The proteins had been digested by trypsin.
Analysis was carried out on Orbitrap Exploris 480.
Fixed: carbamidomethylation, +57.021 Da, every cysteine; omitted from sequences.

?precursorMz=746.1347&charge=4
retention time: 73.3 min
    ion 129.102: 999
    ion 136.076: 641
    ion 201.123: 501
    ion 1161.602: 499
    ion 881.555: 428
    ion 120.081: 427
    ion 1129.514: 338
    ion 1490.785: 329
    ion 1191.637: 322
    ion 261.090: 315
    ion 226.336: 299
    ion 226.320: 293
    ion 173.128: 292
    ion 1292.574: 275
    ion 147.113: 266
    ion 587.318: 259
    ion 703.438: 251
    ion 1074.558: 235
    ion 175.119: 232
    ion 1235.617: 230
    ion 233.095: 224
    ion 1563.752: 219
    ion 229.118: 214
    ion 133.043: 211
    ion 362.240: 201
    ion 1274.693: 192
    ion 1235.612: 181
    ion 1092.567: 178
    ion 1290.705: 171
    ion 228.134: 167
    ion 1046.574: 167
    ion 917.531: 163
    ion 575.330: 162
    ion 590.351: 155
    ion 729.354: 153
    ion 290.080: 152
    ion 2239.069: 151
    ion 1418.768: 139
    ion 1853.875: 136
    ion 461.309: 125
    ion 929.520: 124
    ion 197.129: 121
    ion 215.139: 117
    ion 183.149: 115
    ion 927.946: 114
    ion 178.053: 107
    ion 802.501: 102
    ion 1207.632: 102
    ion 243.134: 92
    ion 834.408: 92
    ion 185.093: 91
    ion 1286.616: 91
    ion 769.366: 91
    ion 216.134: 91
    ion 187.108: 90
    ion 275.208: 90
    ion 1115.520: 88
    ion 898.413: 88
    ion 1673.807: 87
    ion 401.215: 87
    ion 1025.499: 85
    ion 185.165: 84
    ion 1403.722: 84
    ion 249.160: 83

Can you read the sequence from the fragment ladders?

The precursor m/z of 746.1347 at charge 4+ translates to a neutral mass of 2980.510 Da.

From the C-terminus, the y series, with water plus one proton (19.018) as its origin:
y1 147.113: +128.095 = K
y2 275.208: +128.095 = K
y3 362.240: +87.032 = S
y4 461.309: +99.069 = V
y5 590.351: +129.042 = E
y6 703.438: +113.087 = L/I
y7 802.501: +99.063 = V
y8 917.531: +115.030 = D
y9 1046.574: +129.043 = E
y10 1161.602: +115.028 = D
y11 1274.693: +113.091 = L/I
y12 1403.722: +129.029 = E
y13 1563.752: +160.030 = C(+57.02)
Delta mass, final y ion to intact peptide (MH+): 1417.76 = residues not identified by this step

In the b series, reading runs from the N-terminus and begins at a proton (1.007):
b2 229.118: +228.111 = tentatively D + L/I, or E + V, or M + P, order unknown
b(n) 1092.567: +863.449 = residues not identified by this step
b(n) 1191.637: +99.070 = V
b(n) 1290.705: +99.068 = V
b(n) 1418.768: +128.063 = Q

That gives [228.111 Da][863.449 Da]VVQCELDEDVLEVSKK; these steps do not settle the rest. L stands for leucine or isoleucine, which have the same mass.

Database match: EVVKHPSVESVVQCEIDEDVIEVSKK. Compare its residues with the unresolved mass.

EV weighs 228.111, for the gap of 228.111.
VKHPSVES weighs 863.450, for the gap of 863.449.
Total: 2980.506 Da calculated, 2980.510 Da from the precursor.

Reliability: near certain
Explained peaks:
147.113: y1
275.208: y2
362.240: y3
461.309: y4
590.351: y5
703.438: y6
802.501: y7
917.531: y8
1046.574: y9
1161.602: y10
1274.693: y11
1403.722: y12
1563.752: y13
229.118: b2
1092.567: b10
1191.637: b11
1290.705: b12
1418.768: b13
129.102: y1-H2O
1673.807: y14-H2O
575.330: b5-H2O
1074.558: b10-H2O
587.318: b11-H2O++
201.123: a2
133.043: immonium C(cam)